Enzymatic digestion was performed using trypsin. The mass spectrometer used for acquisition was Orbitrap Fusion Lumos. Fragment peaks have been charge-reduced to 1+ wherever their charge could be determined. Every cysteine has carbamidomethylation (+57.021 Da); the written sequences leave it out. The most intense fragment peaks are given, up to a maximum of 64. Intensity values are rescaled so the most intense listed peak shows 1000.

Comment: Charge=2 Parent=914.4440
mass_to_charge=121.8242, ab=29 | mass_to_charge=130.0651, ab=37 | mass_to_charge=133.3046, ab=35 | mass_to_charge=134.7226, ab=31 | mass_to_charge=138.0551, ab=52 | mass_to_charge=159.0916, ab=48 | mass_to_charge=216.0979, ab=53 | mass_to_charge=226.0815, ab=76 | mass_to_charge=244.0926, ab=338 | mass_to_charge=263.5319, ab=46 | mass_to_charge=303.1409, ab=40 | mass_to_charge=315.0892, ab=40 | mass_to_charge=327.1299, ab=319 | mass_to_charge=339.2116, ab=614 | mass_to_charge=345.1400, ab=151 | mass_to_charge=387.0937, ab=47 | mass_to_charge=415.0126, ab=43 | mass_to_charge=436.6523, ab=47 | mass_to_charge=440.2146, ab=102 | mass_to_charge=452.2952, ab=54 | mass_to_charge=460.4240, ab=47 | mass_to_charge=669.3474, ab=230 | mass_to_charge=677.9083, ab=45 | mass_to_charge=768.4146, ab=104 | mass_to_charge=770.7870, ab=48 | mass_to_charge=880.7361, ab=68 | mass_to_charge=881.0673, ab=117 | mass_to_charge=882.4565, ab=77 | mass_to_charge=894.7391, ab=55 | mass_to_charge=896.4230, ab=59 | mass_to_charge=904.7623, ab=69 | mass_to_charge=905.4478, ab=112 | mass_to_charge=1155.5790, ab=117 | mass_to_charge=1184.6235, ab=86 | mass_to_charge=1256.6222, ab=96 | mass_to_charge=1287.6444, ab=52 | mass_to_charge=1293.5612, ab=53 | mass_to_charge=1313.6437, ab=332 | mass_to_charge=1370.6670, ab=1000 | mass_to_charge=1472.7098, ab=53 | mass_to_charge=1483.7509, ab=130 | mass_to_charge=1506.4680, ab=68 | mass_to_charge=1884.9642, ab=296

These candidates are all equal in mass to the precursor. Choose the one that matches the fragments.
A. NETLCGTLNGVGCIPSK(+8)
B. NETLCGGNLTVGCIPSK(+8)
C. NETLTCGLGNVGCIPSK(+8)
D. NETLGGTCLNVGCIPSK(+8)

Answer: D (NETLGGTCLNVGCIPSK(+8)). Series b and y, matched ions: 8 for A, 8 for B, 9 for C and 12 for D.

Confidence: very strong, 99%
Fragment assignments:
1370.6670 → y(13)
339.2116 → y(3)
244.0926 → b(2)
1313.6437 → y(12)
327.1299 → b(3)-H2O
669.3474 → y(6)
345.1400 → b(3)
1483.7509 → y(14)
1155.5790 → y(10)
768.4146 → y(7)
440.2146 → b(4)-H2O
1256.6222 → y(11)
882.4565 → y(8)
226.0815 → b(2)-H2O
452.2952 → y(4)
216.0979 → a(2)